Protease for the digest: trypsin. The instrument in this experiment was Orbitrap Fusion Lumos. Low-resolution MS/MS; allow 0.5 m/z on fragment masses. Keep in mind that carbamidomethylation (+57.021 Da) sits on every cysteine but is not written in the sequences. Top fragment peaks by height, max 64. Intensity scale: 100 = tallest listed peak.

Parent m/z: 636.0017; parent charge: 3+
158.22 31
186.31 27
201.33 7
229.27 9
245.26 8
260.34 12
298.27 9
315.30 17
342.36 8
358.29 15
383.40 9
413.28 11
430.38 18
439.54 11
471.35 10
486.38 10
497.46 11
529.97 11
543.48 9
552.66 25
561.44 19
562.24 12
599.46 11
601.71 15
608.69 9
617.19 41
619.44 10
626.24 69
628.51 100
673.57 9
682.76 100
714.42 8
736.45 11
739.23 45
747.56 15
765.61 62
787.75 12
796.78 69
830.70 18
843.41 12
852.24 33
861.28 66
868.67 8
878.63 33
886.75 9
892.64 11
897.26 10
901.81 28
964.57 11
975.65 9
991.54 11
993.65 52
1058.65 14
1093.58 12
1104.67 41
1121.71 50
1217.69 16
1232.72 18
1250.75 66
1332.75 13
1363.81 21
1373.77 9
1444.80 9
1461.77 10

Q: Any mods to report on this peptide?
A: None to report.

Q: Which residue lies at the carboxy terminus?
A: Lysine (K)

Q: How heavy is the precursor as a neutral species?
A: 1904.983 Da. Working: subtract the proton mass 1.00728 from the m/z, then multiply by 3.

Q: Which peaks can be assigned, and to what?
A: 260.34: y2, 430.38: y4, 628.51: y6, 765.61: y7, 383.40: y7^2+, 878.63: y8, 993.65: y9, 497.46: y9^2+, 1121.71: y10, 561.44: y10^2+, 1250.75: y11, 626.24: y11^2+, 1363.81: y12, 682.76: y12^2+, 796.78: y14^2+, 861.28: y15^2+, 186.31: b2, 315.30: b3, 342.36: y3-NH3, 747.56: y7-H2O, 975.65: y9-H2O, 1232.72: y11-H2O, 673.57: y12-H2O^2+, 787.75: y14-H2O^2+, 298.27: b3-NH3, 158.22: a2, 413.28: b4-NH3 or y4-NH3, 739.23: y13^2+ or b13^2+

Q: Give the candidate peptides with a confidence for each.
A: NAEDLLEQDIHPTAVIK [99%]